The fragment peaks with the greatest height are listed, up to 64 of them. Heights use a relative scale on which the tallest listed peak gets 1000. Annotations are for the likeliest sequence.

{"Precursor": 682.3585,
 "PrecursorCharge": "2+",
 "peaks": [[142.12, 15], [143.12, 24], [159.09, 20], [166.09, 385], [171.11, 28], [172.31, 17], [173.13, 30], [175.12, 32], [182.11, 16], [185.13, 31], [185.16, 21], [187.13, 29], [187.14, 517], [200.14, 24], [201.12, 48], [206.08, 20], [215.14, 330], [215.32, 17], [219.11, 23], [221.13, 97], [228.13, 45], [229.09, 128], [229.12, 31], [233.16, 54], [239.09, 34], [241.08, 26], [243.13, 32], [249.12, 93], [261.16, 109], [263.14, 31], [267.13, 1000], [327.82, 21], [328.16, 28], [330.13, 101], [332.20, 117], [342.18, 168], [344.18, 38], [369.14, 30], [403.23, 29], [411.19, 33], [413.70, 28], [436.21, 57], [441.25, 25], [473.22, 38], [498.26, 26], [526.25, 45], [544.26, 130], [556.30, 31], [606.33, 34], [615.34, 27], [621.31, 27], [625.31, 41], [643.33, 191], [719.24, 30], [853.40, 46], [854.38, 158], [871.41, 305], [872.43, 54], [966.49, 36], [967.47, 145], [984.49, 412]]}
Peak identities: 166.09 y1 +F | 267.13 y2 +T | 215.14 b2 +TL | 344.18 b3 +E | 473.22 b4 +E | 544.26 b5 +A | 643.33 b6 +V | 871.41 b8 +NN | 984.49 b9 +I | 249.12 y2-H2O | 526.25 b5-H2O | 625.31 b6-H2O | 853.40 b8-H2O | 854.38 b8-NH3 | 966.49 b9-H2O | 967.47 b9-NH3 | 187.14 a2 | 615.34 a6 | 143.12 internal AV-CO | 171.11 internal AV | 200.14 internal NI-CO | 228.13 internal NI | 229.09 internal NN | 243.13 internal LE | 328.16 internal VNN | 330.13 internal EEA | 342.18 internal NNI | 441.25 internal VNNI
Putative peptide: TLEEAVNNIITF (0.99)
Modified residues: none
Theoretical neutral mass: 1362.7031 Da
Precursor error: -0.5 ppm
Bond coverage: 9 of 11
Protein match: Coatomer subunit gamma-2 (COPG2, Q9UBF2)
Residues: 793-804
Protein's organism: Homo sapiens
Termini: one end was not made by the enzyme

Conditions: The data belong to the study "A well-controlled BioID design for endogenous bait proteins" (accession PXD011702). The sample was prepared from Homo sapiens. Experimental condition: strain: HCT116; material: cells; treatment: doxorubicin and biotin; dose: doxorubicin 1 µM; biotin 50 µM; time: 24 h; medium: McCoy's 5A with dialyzed FBS; extract: streptavidin enrichment of biotinylated proteins. The sample was digested using trypsin. The instrument was Q Exactive. Charge deconvolution was applied to those fragments whose charge was readable.